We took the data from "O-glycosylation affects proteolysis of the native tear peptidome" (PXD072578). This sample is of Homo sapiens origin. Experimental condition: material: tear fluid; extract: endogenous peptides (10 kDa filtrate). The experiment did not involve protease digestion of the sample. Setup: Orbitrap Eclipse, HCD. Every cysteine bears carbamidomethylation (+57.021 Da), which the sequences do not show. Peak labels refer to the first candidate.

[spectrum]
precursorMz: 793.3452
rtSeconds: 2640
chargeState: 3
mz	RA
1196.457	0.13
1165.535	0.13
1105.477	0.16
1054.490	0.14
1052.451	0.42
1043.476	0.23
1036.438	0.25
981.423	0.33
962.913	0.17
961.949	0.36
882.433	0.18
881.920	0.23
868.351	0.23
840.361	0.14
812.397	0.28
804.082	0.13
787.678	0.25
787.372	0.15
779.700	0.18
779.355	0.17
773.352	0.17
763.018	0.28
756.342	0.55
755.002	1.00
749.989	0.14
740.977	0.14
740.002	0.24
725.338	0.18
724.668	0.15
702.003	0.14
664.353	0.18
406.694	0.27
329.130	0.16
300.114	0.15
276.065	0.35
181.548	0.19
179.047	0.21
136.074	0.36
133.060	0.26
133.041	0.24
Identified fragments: 179.047 y1 +C, 812.397 y6, 406.694 y6++, 755.002 y18+++, 276.065 b2 +DC, 868.351 b6, 1036.438 b8 +PA, 1196.457 b9 +C, 981.423 y8-NH3, 1052.451 y9-NH3, 1165.535 y10-NH3, 881.920 y15-NH3++, 961.949 y16-NH3++, 1043.476 y17-NH3++, 787.678 parent-NH3+++, 329.130 int(PAC), 136.074 imm. Y
Candidate sequences:
1. DCYCRIPACIAGERRYGTC [fairly high]
Modifications: only the fixed ones
Calculated monoisotopic mass: 2377.0184 Da
Precursor mass error: -1.9 ppm
Intensity explained: 54%
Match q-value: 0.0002
Protein: Neutrophil defensin 3 (DEFA3, P59666)
Organism: Homo sapiens